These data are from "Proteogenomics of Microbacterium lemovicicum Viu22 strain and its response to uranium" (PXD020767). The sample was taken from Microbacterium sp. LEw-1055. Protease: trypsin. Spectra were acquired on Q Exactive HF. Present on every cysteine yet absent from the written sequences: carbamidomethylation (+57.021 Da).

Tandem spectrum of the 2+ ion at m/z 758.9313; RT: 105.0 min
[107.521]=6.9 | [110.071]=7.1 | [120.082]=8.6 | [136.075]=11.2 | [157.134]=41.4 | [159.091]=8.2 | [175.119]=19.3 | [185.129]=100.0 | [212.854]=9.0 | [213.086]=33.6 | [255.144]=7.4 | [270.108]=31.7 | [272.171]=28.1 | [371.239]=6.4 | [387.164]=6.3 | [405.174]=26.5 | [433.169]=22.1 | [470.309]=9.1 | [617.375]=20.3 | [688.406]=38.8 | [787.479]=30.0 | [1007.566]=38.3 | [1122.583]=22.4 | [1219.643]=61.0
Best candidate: IALPDGYVAFVVPR
Reliability: 99%
PTMs: none
Chemical formula: C73H113N17O18
Monoisotopic mass: 1515.8449 Da
Mass error: +2.0 ppm
Bond coverage: 11 of 13
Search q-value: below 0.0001
Neutral mass: 1515.848 Da
Matched peaks:
[107.521]=6.9 ? | [110.071]=7.1 ? | [120.082]=8.6 F immonium | [136.075]=11.2 Y immonium | [157.134]=41.4 a2 | [159.091]=8.2 ? | [175.119]=19.3 y1 | [185.129]=100.0 b2 | [212.854]=9.0 ? | [213.086]=33.6 internal PD | [255.144]=7.4 y2-NH3 | [270.108]=31.7 internal PDG | [272.171]=28.1 y2 | [371.239]=6.4 y3 | [387.164]=6.3 ? | [405.174]=26.5 ? | [433.169]=22.1 internal PDGY | [470.309]=9.1 y4 | [617.375]=20.3 y5 | [688.406]=38.8 y6 | [787.479]=30.0 y7 | [1007.566]=38.3 y9 | [1122.583]=22.4 y10 | [1219.643]=61.0 y11